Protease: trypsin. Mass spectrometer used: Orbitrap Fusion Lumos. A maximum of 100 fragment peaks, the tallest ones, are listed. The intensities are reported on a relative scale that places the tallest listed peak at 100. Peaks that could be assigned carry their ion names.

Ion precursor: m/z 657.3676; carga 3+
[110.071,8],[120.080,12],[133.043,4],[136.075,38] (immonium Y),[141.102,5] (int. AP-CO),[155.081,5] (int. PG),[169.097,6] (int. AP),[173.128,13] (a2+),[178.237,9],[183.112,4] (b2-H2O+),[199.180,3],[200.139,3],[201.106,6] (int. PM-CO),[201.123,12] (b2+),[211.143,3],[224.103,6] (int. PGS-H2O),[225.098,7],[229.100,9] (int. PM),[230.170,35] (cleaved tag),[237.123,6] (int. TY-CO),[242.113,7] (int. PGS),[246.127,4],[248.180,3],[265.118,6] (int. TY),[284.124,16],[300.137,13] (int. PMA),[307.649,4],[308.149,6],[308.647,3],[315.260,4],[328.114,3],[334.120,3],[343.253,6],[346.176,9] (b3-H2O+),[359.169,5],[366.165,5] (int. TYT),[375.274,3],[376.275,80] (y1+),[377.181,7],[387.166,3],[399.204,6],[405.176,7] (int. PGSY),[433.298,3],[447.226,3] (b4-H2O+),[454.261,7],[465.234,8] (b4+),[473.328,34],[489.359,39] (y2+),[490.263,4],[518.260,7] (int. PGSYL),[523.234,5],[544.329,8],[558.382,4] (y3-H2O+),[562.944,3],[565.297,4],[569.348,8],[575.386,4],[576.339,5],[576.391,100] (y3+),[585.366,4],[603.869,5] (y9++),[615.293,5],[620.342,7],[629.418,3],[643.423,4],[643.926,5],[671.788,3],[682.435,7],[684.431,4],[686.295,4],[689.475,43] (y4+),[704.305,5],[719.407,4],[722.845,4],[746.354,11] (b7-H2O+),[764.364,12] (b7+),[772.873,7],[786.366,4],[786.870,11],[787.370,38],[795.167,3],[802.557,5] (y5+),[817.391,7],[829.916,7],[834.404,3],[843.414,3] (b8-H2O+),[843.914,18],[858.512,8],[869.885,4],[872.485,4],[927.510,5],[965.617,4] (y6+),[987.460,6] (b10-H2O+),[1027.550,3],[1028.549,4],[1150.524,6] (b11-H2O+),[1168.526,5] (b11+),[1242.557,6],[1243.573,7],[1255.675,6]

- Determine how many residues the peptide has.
  It has 16 residues.

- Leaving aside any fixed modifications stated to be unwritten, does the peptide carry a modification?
  Yes, this peptide has a TMT 6/10/11-plex tag on K16.

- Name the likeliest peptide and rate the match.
  VTYTPMAPGSYLISIK(+229.16)
Chance of being right: 0.99

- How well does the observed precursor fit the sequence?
  Calculated m/z 657.3672 implies an error of +0.6 ppm.

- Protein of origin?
  Calponin-homology (CH) domain-containing protein (FLNA, A0ABI7VSR4), residues 2485 to 2500.

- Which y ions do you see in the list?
  y1, y2, y3, y4, y5, y6 and y9.

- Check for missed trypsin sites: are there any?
  None were missed.